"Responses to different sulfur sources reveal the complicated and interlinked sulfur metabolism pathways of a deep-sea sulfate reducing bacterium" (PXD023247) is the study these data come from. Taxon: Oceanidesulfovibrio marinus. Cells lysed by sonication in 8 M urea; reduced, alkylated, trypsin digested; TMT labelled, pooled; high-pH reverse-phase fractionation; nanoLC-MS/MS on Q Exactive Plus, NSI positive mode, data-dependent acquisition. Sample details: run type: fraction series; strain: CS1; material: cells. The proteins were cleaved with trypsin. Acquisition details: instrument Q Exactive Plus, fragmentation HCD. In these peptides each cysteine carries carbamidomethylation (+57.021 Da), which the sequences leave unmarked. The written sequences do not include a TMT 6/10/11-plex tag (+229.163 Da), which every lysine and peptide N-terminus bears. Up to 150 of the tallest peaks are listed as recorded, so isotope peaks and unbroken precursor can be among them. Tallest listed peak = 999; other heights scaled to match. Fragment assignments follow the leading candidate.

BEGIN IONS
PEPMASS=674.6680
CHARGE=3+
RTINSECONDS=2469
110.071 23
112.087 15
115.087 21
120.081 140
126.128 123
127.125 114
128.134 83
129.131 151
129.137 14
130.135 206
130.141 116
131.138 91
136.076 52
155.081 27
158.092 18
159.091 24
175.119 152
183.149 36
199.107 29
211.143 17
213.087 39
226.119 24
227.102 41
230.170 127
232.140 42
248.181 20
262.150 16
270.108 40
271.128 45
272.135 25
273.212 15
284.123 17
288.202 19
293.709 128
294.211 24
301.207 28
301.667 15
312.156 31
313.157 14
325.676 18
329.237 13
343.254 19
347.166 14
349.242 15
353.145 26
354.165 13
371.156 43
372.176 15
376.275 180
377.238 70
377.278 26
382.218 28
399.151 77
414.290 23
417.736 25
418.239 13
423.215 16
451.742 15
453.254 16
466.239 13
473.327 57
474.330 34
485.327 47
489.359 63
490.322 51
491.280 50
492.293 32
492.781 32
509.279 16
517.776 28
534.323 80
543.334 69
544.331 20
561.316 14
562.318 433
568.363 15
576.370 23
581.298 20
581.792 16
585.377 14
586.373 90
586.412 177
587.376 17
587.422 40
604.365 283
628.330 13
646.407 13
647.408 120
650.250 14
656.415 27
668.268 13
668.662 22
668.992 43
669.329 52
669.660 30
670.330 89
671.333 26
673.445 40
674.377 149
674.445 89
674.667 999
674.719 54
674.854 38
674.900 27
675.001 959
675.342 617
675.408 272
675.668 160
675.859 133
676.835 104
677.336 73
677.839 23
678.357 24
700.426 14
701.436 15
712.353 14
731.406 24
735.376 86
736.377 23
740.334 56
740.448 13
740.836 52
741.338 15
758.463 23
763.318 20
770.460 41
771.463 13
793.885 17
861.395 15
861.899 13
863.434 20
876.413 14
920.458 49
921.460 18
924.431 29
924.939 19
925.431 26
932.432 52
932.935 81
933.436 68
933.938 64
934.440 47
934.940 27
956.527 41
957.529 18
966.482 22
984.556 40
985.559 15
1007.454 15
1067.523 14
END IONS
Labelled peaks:
175.119 → y1 +R
670.330 → y5
740.334 → y12(2+)
861.395 → y14(2+) +IE
301.207 → b1 +A
414.290 → b2 +I
543.334 → b3 +E
656.415 → b4 +L
770.460 → b5 +N
158.092 → y1-NH3
273.212 → a1
668.662 → precursor-H2O(3+)
668.992 → precursor-NH3(3+)
674.667 → precursor(3+)
112.087 → R-NH3 immonium
120.081 → F immonium
136.076 → Y immonium
230.170 → cleaved tag
126.128 → tag reporter
127.125 → tag reporter
128.134 → tag reporter
129.131 → tag reporter
129.137 → tag reporter
130.135 → tag reporter
130.141 → tag reporter
131.138 → tag reporter
669.329 → precursor-NH3(3+) iso1
669.660 → precursor-NH3(3+) iso2
671.333 → y5 iso1
740.836 → y12(2+) iso1
741.338 → y12(2+) iso2
771.463 → b5 iso1
861.899 → y14(2+) iso1
Potential peptides:
#1 AIELNPQYGDAYFNR plus a sodium ion in place of a proton (+21.982 Da), site not determined (0.35)
#2 something else (0.65)
Observed mass: 2020.982 Da